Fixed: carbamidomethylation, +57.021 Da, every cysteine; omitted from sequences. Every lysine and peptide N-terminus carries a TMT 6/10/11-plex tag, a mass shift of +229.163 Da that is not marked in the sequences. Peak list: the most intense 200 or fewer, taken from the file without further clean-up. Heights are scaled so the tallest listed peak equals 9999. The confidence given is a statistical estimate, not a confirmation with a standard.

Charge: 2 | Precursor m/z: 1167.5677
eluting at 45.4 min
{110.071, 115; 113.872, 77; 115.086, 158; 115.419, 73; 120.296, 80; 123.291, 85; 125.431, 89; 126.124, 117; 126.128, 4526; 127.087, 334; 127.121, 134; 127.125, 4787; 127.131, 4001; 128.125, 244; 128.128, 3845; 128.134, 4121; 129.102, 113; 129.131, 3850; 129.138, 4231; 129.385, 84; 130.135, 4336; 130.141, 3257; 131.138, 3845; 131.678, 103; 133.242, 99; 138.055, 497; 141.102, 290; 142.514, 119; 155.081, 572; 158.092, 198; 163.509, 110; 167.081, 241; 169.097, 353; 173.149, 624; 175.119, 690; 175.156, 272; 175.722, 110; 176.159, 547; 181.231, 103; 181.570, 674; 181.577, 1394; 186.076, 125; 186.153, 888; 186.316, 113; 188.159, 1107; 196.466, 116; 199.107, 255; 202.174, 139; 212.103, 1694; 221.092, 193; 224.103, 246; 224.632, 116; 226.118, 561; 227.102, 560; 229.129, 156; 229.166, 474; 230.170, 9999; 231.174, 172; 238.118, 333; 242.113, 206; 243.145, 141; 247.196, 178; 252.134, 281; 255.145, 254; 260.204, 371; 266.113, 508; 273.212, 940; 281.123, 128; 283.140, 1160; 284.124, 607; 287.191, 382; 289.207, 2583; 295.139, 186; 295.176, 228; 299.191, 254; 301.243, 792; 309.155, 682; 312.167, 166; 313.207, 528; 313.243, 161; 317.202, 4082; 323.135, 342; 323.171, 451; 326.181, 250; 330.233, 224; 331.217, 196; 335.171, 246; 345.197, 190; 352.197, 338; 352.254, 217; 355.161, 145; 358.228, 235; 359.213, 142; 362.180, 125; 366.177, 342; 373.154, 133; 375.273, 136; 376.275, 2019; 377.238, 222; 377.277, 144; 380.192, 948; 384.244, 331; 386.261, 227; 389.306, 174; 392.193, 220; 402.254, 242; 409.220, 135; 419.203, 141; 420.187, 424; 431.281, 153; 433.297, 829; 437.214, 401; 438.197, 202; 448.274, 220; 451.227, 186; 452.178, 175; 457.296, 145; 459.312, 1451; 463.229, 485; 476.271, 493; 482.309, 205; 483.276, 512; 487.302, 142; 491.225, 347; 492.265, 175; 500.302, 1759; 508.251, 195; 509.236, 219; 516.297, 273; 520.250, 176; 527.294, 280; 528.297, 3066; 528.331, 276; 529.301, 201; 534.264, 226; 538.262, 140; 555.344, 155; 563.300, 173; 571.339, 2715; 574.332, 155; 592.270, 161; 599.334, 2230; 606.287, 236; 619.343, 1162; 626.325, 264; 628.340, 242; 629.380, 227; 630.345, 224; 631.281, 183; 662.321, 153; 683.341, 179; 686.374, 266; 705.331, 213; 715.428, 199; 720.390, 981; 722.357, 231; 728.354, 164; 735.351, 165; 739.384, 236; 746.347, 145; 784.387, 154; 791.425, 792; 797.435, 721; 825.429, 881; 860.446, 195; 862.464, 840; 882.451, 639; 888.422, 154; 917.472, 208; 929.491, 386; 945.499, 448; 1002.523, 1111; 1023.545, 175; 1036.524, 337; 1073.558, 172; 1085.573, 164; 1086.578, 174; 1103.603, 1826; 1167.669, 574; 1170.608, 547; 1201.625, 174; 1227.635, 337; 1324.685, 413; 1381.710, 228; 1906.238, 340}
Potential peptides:
- SPNAPEGPGPAGM[Oxidation]AATCM[Oxidation]K (fairly confident, 90%)
Modified residues: oxidation on M13 and oxidation on M18 | Chemical formula: C91[13C]8H162N24[15N]2O32S3 | Calculated monoisotopic mass: 2333.1220 Da | Precursor mass error: -0.5 ppm | Bond coverage: 9 of 18 | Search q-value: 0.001 | Observed mass: 2333.121 Da | Residues the ladder does not order: P2-N3, P5-E6, P8-G9, P10-A15, C17-M18
Identified fragments:
  376.275 y_1
  683.341 y_3
  784.387 y_4
  317.202 b_1
  528.297 b_3
  599.334 b_4
  825.429 b_6
  882.451 b_7
  1036.524 b_9
  459.312 y_2-CH4SO
  619.343 y_3-CH4SO
  720.390 y_4-CH4SO
  791.425 y_5-CH4SO
  862.464 y_6-CH4SO
  746.347 y_13-H2O^2+
  289.207 a_1
  386.261 a_2
  500.302 a_3
  571.339 a_4
  797.435 a_6
  212.103 GPG internal
  226.118 GPA internal
  252.134 PGP internal
  266.113 PEG-H2O internal
  283.140 PNA internal
  284.124 PEG internal
  309.155 GPGP internal
  323.171 PGPA internal
  355.161 APEG internal
  373.154 PAGM[Oxidation] internal
  380.192 PNAP internal
  438.197 PEGPG internal
  509.236 PNAPE internal
  230.170 intact tag
  126.124 reporter ion
  126.128 reporter ion
  127.121 reporter ion
  127.125 reporter ion
  127.131 reporter ion
  128.125 reporter ion
  128.128 reporter ion
  128.134 reporter ion
  129.131 reporter ion
  129.138 reporter ion
  130.135 reporter ion
  130.141 reporter ion
  131.138 reporter ion
  231.174 intact tag M+1
  377.277 y_1 M+1
  529.301 b_3 M+1

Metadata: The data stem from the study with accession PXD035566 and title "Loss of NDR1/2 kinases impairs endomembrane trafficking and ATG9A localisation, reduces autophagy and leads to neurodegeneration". The sample is from Mus musculus. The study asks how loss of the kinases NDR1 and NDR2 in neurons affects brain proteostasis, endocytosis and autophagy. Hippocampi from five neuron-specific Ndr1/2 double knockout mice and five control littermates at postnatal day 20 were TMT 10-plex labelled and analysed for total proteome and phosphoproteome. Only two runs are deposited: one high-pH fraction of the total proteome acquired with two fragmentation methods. Recorded for this sample: strain: C57BL/6J background; material: hippocampus; time: postnatal day 20; extract: total proteome (phospho-enrichment flow-through), high-pH reversed-phase fraction; tmt mix: 5 control and 5 Ndr1/2 double knockout hippocampi; fraction: high-pH fraction 4. Proteolysis: trypsin. These are HCD spectra acquired on Orbitrap Eclipse.